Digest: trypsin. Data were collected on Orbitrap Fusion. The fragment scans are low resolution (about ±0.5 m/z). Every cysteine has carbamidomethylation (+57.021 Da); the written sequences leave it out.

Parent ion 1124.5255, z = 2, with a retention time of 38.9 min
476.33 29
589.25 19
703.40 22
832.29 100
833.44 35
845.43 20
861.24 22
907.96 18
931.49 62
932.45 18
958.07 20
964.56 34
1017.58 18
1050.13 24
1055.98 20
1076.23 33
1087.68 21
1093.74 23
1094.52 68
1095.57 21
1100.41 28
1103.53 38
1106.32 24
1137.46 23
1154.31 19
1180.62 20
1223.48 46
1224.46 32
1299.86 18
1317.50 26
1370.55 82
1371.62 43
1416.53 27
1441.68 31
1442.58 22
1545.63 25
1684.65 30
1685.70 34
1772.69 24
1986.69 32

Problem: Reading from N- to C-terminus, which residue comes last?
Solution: Arginine, i.e. R.

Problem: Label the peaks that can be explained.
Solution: 832.29 -> y7, 1370.55 -> y11, 1094.52 -> y9, 931.49 -> y8, 1223.48 -> y10, 1371.62 -> y11 isotope, 833.44 -> y7 isotope, 1685.70 -> y14 isotope, 1986.69 -> b17, 1224.46 -> y10 isotope, 1441.68 -> y12, 1684.65 -> y14, 476.33 -> y4, 1416.53 -> b12, 1317.50 -> b11, 1545.63 -> b13, 1772.69 -> b15, 1137.46 -> b10-NH3, 1442.58 -> y12 isotope, 703.40 -> y6, 861.24 -> b8-NH3, 1095.57 -> y9 isotope, 589.25 -> y5, 1154.31 -> b10, 932.45 -> y8 isotope, 1017.58 -> y17^2+

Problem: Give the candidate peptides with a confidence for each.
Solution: TLDAYNEAFEYVENLDVSR
How sure: firm

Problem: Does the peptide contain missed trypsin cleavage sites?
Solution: None.